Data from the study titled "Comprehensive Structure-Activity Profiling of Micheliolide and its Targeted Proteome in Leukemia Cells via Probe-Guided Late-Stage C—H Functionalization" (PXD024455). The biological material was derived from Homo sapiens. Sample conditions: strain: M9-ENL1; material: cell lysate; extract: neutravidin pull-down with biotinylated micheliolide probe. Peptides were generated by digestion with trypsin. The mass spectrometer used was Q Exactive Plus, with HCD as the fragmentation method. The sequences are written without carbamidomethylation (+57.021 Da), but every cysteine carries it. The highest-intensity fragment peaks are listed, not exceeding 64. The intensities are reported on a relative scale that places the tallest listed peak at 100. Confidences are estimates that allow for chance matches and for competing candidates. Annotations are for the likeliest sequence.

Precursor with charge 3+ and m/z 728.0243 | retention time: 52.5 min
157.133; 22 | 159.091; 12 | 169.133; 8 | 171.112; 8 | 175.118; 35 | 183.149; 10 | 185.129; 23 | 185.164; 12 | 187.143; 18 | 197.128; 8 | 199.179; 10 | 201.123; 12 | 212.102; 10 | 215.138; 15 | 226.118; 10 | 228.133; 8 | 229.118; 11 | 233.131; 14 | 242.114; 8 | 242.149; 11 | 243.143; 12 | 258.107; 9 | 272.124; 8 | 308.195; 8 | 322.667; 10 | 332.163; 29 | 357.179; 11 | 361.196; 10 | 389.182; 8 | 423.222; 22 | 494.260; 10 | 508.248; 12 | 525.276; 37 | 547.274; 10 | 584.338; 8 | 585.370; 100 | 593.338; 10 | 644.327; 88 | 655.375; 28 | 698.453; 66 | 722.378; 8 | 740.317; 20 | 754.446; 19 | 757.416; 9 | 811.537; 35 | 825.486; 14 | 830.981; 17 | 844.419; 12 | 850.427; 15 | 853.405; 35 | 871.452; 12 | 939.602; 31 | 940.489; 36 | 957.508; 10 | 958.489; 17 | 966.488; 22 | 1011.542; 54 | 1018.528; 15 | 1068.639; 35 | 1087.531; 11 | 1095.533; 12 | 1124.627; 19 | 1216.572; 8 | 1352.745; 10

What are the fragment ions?
- y1 +R, 175.12
- y2 +W, 361.20
- y3 +W, 547.27
- y4 +P, 644.33
- y4^2+, 322.67
- y5 +L, 757.42
- y6 +N, 871.45
- y7 +S, 958.49
- y8 +E, 1087.53
- y9 +E, 1216.57
- b6, 740.32
- b7 +I, 853.41
- b8 +L, 966.49
- b9 +E, 1095.53
- imm. W, 159.09

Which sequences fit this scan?
#1 KGDEYFILEESNLPWWR - very high